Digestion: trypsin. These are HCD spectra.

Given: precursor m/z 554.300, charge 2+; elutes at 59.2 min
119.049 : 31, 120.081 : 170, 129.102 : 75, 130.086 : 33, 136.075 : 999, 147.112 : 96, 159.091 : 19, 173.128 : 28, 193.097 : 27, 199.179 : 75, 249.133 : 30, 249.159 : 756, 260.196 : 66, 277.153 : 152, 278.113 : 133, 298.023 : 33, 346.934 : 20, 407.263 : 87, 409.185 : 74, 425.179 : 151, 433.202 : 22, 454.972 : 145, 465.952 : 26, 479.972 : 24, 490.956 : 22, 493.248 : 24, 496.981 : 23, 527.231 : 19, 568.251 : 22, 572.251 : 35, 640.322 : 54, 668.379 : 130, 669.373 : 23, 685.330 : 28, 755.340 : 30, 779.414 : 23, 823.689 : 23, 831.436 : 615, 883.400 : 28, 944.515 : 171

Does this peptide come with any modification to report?
None to report.

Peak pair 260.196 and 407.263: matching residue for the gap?
The two peaks differ by 147.067; this matches phenylalanine (F), residue mass 147.068.

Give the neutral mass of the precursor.
Mass (neutral) 1106.585 Da, computed as (m/z − 1.00728) × 2.

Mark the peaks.
mz,ion
147.112,y1 +K
260.196,y2 +L
407.263,y3 +F
668.379,y5 +NF
831.436,y6 +Y
944.515,y7 +L
277.153,b2 +YL
129.102,y1-H2O
130.086,y1-NH3
249.159,a2
278.113,internal YN
409.185,internal NFF
425.179,internal YNF
572.251,internal YNFF
120.081,Imm-F
136.075,Imm-Y

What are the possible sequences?
- YLYNFFLK	good, 90%

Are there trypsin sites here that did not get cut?
No, none.

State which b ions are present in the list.
b2.

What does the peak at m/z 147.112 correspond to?
Peak at m/z 147.112, assigned y1: the last residue (K), charge 1+.